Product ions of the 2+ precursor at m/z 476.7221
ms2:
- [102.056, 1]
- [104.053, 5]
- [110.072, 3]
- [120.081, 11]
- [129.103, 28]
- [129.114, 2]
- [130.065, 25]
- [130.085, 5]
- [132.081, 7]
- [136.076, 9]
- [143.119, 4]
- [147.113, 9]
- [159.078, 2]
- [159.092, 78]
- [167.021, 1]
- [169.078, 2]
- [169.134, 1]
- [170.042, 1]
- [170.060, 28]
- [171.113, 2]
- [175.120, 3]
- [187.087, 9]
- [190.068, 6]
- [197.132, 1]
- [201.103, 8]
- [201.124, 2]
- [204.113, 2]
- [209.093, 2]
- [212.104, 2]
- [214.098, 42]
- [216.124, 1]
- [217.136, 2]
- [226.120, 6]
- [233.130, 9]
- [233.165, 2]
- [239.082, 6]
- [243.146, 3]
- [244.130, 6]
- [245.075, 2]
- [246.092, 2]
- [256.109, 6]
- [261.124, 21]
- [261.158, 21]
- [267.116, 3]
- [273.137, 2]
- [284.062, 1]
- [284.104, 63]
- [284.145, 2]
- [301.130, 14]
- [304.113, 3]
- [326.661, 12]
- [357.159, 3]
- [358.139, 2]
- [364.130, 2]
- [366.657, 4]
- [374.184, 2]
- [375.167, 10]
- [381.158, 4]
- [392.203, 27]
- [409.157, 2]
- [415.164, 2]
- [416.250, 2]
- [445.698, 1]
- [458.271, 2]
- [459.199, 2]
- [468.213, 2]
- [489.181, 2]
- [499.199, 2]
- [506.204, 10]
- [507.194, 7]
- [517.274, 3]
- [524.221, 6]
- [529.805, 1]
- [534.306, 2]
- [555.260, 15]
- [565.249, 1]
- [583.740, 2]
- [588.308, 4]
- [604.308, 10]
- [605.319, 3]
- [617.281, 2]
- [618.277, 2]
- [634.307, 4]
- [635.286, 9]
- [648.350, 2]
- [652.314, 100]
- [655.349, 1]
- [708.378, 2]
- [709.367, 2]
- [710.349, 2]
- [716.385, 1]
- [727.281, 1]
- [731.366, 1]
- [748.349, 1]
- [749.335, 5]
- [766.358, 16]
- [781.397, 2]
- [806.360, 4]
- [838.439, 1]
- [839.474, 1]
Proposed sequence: WNPYMNK
Confidence: 99%
Mods: none; Molecular formula: C44H61N11O11S; Calculated mass: 951.4273 Da; Precursor error: +2.5 ppm; Cleavages seen: 5 of 6; Species: Methanococcus maripaludis; Order not shown by the fragments: Y4-M5
Annotation:
y1 +K 147.113
y2 +N 261.158
y4 +YM 555.260
y5 +P 652.314
y5(2+) 326.661
y6 +N 766.358
b2 +WN 301.130
y1-H2O 129.103
y1-NH3 130.085
y2-H2O 243.146
y2-NH3 244.130
y3-H2O 374.184
y3-NH3 375.167
y5-NH3 635.286
y6-NH3 749.335
b2-NH3 284.104
b3-NH3 381.158
a2 273.137
prec-NH3(2+) 468.213
NP internal 212.104
PY-CO internal 233.130
MN internal 246.092
PY internal 261.124
YMN internal 409.157
NPYM internal 506.204
imm M 104.053
imm Y 136.076
imm W 159.092

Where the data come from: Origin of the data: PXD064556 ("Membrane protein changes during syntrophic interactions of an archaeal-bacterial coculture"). Organisms in this study: Nitratidesulfovibrio vulgaris str. Hildenborough and Methanococcus maripaludis S2. Digestion protease: trypsin. Run on Orbitrap Exploris 480, fragmented with HCD.